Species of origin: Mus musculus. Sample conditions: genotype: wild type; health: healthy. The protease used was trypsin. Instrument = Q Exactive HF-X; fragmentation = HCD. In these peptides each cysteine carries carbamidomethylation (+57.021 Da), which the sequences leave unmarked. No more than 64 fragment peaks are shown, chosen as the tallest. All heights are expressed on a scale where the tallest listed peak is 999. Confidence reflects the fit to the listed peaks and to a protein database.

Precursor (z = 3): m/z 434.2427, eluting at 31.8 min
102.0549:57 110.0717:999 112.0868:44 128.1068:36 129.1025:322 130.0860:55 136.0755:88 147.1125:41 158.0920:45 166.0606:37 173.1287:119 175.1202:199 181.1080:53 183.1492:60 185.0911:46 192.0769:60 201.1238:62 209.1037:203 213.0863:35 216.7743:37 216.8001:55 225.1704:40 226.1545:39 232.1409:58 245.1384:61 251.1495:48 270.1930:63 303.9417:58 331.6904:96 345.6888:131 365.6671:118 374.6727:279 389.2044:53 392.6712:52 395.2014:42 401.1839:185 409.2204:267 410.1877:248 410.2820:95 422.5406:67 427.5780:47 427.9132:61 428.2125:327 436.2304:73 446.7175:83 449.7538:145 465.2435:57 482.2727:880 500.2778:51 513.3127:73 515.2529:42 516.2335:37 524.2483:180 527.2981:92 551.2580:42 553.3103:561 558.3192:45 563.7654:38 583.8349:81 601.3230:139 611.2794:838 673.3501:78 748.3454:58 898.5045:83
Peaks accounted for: y1-H2O 129.1025 | y1-NH3 130.0860 | y1 147.1125 | a2 173.1287 | b2 201.1238 | y9++ 449.7538 | b5 500.2778 | y6 558.3192 | y12++ 601.3230 | y7 673.3501 | y9 898.5045
Proposed peptide: VTTTPKN[Deamidated]GLGPSK
Confidence: moderate, 75%